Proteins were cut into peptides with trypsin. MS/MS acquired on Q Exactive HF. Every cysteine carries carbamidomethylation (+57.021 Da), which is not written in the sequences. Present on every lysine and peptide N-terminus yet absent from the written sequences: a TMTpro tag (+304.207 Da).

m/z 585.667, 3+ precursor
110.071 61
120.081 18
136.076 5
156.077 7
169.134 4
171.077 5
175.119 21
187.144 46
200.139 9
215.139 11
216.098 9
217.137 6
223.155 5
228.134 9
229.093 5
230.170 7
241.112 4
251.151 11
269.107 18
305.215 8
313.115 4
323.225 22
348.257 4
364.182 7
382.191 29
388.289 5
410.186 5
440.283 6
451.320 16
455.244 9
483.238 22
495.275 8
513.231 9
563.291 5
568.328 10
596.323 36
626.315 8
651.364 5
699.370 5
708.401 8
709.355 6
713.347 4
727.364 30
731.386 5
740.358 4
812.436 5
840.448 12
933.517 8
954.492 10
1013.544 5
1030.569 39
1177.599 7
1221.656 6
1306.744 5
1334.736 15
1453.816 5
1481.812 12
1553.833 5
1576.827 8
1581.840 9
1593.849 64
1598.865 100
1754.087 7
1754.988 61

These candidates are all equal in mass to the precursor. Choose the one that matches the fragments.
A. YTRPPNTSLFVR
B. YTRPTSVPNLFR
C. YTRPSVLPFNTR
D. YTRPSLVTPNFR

A (YTRPPNTSLFVR). Match counts for b and y ions: 6 for A, 3 for B, 3 for C and 3 for D.

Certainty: 0.99
Annotated peaks: 120.08 F immonium | 136.08 Y immonium | 175.12 y1+ | 305.22 intact tag | 440.28 a1+ | 708.40 b3-NH3+ | 933.52 y8+ | 1013.54 y9-NH3+ | 1030.57 y9+ | 1221.66 b8+ | 1306.74 a9+ | 1334.74 b9+ | 1453.82 a10+ | 1481.81 b10+ | 1754.99 precursor+